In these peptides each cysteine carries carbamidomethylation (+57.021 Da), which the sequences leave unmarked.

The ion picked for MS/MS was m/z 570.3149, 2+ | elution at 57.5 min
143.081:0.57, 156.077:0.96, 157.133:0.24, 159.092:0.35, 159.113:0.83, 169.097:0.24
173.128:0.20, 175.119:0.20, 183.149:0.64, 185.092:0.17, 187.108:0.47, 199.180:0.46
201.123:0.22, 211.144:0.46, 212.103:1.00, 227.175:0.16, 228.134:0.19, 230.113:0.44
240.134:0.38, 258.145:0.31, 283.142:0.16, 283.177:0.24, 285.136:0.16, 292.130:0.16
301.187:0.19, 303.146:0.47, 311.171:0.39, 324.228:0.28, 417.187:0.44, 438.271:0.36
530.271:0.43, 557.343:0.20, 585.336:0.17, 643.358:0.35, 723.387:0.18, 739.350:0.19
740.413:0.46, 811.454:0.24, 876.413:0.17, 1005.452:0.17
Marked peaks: y1 = 156.077; y2 = 303.146; y3 = 417.187; y4 = 530.271; y5 = 643.358; y6 = 740.413; y7 = 811.454; b2 = 143.081; b3 = 230.113; y2-18 = 285.136; y6-17 = 723.387; b3-18 = 212.103; b4-18 = 311.171; int SV-28 = 159.113; int AP = 169.097; int PL-28 = 183.149; int SV = 187.108; int LL-28 = 199.180; int PL = 211.144; int LL = 227.175; int LN = 228.134; int ASV-18 = 240.134; int ASV = 258.145; int PLL = 324.228; int PLLN = 438.271; int PLLNF = 585.336
Best candidate: AASVAPLLNFH 99%
PTMs: none | Monoisotopic mass: 1138.6135 Da | Matched intensity: 79% | Bond coverage: 9 of 10 | Cleavage: one end was not made by the enzyme | Residues the ladder does not order: none

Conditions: The sample is from Madurella mycetomatis. Sample conditions: strain: MM55; material: mycelia; treatment: iron limitation; time: 7 days; medium: iron-deplete yeast nitrogen base with glucose and glutamine, pH 6.5; extract: SDS lysate, FASP tryptic digest. Digestion was done with trypsin. Acquired on Q Exactive with HCD.